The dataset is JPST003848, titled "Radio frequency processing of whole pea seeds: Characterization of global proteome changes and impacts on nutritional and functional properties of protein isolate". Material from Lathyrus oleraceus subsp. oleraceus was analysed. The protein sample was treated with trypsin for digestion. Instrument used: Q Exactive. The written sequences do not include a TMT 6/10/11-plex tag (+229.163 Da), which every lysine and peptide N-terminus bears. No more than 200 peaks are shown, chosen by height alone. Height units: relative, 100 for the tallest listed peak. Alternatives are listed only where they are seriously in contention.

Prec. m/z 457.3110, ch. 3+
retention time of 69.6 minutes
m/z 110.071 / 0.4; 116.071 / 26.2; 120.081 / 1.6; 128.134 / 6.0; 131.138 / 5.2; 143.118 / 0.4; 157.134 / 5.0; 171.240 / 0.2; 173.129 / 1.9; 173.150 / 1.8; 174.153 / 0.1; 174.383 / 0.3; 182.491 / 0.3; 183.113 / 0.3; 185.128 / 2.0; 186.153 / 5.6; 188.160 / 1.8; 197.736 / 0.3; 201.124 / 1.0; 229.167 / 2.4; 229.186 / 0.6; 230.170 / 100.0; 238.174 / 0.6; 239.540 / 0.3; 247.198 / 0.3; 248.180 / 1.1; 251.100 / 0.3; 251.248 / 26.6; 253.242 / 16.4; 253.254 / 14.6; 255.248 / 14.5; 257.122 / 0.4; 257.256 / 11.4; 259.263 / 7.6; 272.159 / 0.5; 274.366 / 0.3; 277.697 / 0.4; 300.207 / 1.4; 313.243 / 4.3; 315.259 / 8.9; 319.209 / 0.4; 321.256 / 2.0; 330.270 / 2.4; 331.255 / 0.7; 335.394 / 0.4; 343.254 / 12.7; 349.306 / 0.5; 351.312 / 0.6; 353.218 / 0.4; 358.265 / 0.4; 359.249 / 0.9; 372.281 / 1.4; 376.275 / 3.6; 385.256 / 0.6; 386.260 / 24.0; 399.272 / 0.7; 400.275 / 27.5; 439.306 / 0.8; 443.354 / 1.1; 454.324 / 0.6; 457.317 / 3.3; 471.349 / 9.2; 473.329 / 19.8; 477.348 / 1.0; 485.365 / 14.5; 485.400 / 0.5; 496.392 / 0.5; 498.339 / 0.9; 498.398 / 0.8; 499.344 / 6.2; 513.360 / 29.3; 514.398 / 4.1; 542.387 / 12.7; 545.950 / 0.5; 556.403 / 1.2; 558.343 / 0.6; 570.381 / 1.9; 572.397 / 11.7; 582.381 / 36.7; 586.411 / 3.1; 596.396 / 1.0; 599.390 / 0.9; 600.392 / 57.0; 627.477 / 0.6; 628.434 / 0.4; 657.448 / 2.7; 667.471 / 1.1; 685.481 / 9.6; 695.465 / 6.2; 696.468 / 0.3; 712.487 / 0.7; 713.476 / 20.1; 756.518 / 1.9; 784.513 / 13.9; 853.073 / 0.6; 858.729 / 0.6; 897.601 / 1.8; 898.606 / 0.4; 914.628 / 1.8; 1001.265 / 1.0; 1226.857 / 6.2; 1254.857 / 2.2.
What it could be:
1. IGLSLALKP - very high
Matched intensity: 71%
Species: Pisum sativum
Neutral mass: 1368.911 Da
Stretches of unproven order: none
Ion assignments:
116.071: y1
128.134: reporter
131.138: reporter
157.134: LA-CO internal
173.129: LS-CO internal
183.113: LS-H2O internal
185.128: LA internal
201.124: LS internal
230.170: intact tag
272.159: SLA internal
315.259: a1
343.254: b1
372.281: a2
400.275: b2
443.354: LK-CO internal
471.349: LK internal
473.329: y2
485.365: a3
513.360: b3
542.387: ALK internal
572.397: a4
582.381: b4-H2O
586.411: y3
600.392: b4
657.448: y4
685.481: a5
695.465: b5-H2O
696.468: b5-H2O M+1
713.476: b5
756.518: a6
784.513: b6
897.601: b7
898.606: b7 M+1
1226.857: a8
1254.857: b8